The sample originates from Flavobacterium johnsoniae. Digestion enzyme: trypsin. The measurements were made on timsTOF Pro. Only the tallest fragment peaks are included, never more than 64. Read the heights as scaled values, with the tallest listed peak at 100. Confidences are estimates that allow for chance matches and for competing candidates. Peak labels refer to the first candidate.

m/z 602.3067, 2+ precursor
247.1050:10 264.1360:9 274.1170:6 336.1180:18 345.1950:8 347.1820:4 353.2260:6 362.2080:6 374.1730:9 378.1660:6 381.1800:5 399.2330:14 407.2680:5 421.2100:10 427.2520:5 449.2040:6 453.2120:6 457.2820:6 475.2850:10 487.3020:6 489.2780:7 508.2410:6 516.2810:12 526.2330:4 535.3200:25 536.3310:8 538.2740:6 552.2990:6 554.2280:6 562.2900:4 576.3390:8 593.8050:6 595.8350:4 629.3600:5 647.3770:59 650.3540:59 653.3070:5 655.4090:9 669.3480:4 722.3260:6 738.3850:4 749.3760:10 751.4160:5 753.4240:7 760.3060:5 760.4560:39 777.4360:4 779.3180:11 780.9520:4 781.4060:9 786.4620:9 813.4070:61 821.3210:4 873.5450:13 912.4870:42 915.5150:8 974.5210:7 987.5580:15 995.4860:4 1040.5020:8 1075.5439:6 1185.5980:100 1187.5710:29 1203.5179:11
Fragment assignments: a(2) 264.1360, b(2)-H2O 274.1170, b(3)-NH3 374.1730, int(VYD) 378.1660, y(3) 407.2680, int(VYDA) 449.2040, y(5) 535.3200, y(9)^2 538.2740, y(6) 650.3540, b(6)-H2O 722.3260, y(7) 813.4070, y(8) 912.4870, y(9) 1075.5439
Candidate sequences:
* QYVYDAGFIK [99%]
Backbone bonds with an ion: 6 of 9
Protein: SusC-like TonB-dependent receptor (Fjoh_0403, A5FMY7)
Residues: 998-1007
Residues whose order the peaks leave open: A6-G7, F8-K10